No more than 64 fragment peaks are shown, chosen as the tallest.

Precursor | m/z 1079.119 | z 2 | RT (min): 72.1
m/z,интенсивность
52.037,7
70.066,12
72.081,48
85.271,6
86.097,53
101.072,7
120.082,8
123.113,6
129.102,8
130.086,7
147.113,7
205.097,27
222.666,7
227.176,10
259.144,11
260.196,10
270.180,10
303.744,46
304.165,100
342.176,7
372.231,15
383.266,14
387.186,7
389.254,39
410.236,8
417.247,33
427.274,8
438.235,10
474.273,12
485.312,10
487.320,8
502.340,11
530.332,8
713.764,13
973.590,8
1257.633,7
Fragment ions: imm. V 72.08, imm. L/I 86.10, imm. Q 101.07, imm. F 120.08, y(1)-H2O+ 129.10, y(1)-NH3+ 130.09, y(1)+ 147.11, b(2)+ 205.10, int IL 227.18, y(2)+ 260.20, int GVI 270.18, b(3)+ 304.17, int LGNG 342.18, int GVIL 383.27, a(4)+ 389.25, b(4)+ 417.25, y(4)+ 487.32, a(5)+ 502.34, b(5)+ 530.33
Shortlist:
#1 FGVILGNGIGGLTTIQEQVIK (90%)
Modified residues: none
Calculated mass: 2156.2205 Da
Measured neutral mass: 2156.223 Da
Residues the ladder does not order: F1-G2, G6-E17, Q18-V19

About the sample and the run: The sample was taken from Fructobacillus tropaeoli. Experimental condition: strain: CRL 2034; material: cell-free extract; medium: MRSf; time: 24 h growth; extract: size-exclusion chromatography selenium peak fraction, trypsin digest. The protein sample was treated with trypsin for digestion. Instrument: Q Exactive HF, HCD.